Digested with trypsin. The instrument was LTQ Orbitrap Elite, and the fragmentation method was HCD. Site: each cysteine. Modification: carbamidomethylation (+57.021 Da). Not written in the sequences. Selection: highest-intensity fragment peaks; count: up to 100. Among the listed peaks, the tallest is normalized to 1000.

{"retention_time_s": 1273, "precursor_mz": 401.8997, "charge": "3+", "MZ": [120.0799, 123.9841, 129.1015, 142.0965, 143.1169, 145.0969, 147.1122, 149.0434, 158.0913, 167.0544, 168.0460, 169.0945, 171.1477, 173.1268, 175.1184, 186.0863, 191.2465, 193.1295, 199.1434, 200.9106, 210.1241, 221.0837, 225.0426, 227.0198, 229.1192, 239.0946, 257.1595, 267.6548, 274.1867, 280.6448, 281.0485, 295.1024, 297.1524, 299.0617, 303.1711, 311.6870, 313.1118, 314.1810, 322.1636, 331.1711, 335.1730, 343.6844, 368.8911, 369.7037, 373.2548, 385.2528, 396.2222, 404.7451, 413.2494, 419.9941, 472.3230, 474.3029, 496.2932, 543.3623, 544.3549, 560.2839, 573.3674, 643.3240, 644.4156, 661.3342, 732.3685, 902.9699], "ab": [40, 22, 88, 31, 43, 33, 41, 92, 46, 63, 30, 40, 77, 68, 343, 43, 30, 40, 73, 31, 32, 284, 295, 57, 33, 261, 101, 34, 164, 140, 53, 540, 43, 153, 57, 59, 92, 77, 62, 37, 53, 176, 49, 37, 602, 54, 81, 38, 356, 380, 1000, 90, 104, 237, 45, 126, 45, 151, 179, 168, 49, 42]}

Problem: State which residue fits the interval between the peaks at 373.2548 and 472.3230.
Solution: The gap comes to 99.0682. The residue that fits is valine (V), residue mass 99.0684.

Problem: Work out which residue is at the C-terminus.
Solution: Arginine [R].

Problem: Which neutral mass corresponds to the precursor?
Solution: Neutral mass: 1202.677 Da; formula: (m/z − 1.00728) × 3.

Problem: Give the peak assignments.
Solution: 175.1184 = y1, 274.1867 = y2, 373.2548 = y3, 472.3230 = y4, 543.3623 = y5, 396.2222 = y7^2, 314.1810 = b3, 413.2494 = b4, 560.2839 = b5, 280.6448 = b5^2, 661.3342 = b6, 331.1711 = b6^2, 732.3685 = b7, 158.0913 = y1-NH3, 257.1595 = y2-NH3, 169.0945 = b2-NH3, 297.1524 = b3-NH3, 643.3240 = b6-H2O, 322.1636 = b6-H2O^2, 385.2528 = a4, 171.1477 = internal VV-CO, 186.0863 = internal GQ, 199.1434 = internal VV

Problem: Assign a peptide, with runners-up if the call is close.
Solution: KGQVM[Oxidation]TAVVVR
Estimated probability: 99%
Competing matches: none close

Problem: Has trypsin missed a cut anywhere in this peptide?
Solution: 1 in total, after K1.

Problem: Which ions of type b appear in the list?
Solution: b3, b4, b5, b6 and b7.

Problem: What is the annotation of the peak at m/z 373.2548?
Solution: The ion y3 gives the peak at m/z 373.2548; it corresponds to the last 3 residues (VVR), charge 1+.

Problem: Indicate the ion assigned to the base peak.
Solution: For m/z 472.3230, the assignment is y4: the last 4 residues (VVVR), charge 1+.